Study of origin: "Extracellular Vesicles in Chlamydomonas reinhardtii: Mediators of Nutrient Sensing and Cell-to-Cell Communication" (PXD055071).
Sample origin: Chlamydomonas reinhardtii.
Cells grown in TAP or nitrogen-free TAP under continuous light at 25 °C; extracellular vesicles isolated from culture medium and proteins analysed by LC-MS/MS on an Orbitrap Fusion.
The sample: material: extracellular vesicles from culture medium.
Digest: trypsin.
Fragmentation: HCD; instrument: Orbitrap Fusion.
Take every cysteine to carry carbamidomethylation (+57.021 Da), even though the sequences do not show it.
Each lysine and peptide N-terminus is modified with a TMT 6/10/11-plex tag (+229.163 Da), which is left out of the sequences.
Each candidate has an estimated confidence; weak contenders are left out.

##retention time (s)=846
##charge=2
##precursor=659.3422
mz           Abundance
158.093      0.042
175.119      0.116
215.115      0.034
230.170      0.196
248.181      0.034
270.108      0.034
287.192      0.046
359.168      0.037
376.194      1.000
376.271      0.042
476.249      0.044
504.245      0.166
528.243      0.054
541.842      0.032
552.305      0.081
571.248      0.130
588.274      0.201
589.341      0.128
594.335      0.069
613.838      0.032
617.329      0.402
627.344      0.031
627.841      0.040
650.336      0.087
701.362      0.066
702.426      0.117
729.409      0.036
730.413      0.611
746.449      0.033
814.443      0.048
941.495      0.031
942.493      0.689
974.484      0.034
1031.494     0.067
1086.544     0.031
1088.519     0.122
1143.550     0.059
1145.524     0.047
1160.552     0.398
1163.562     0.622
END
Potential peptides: {"GGCLLPDGSGR": "99%"}
Elemental formula: C51[13C]4H93N16[15N]O18S; Calculated monoisotopic mass: 1316.6710 Da; Mass error: -0.9 ppm; Backbone bonds with an ion: 7 of 10; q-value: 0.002; Protein: Peptidase M11 gametolysin domain-containing protein (CHLRE_17g708450v5, A0A2K3CPF9); Position in protein: 83-93; Organism: Chlamydomonas reinhardtii; Neutral mass: 1316.670 Da; Order taken from the database: G2-C3, P6-D7, G8-S9
Peak assignments: 175.119 = y1, 376.194 = y4, 588.274 = y6, 701.362 = y7, 814.443 = y8, 1031.494 = y10, 287.192 = b1, 504.245 = b3, 617.329 = b4, 730.413 = b5, 942.493 = b7, 1086.544 = b9, 158.093 = y1-NH3, 215.115 = y2-NH3, 359.168 = y4-NH3, 571.248 = y6-NH3, 476.249 = a3, 650.336 = precursor-H2O^2+, 270.108 = int PDG, 230.170 = cleaved tag